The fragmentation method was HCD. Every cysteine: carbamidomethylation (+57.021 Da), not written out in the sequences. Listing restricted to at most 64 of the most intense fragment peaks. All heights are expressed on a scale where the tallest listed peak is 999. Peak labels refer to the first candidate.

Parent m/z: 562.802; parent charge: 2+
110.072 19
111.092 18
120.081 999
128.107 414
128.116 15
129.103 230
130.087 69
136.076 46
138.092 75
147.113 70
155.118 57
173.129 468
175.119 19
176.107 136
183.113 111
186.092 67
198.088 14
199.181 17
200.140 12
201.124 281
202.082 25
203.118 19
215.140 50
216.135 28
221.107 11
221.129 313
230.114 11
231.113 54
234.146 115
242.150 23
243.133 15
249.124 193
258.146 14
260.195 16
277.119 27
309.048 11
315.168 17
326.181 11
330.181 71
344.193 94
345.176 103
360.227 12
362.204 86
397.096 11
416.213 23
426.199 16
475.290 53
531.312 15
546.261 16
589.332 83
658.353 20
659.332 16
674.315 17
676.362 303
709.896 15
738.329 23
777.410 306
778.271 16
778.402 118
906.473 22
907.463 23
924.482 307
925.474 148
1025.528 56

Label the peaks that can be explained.
147.113 y1, 234.146 y2, 362.204 y3, 475.290 y4, 589.332 y5, 676.362 y6, 777.410 y7, 924.482 y8, 1025.528 y9, 201.124 b2, 129.103 y1-H2O, 130.087 y1-NH3, 216.135 y2-H2O, 344.193 y3-H2O, 345.176 y3-NH3, 658.353 y6-H2O, 659.332 y6-NH3, 906.473 y8-H2O, 183.113 b2-H2O, 330.181 b3-H2O, 173.129 a2, 202.082 int SN, 221.129 int TF-CO, 231.113 int TF-H2O, 242.150 int IQ, 249.124 int TF, 315.168 int SNI, 416.213 int TSNI, 120.081 Imm-F

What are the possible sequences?
VTFTSNIQSK
Estimated confidence: confident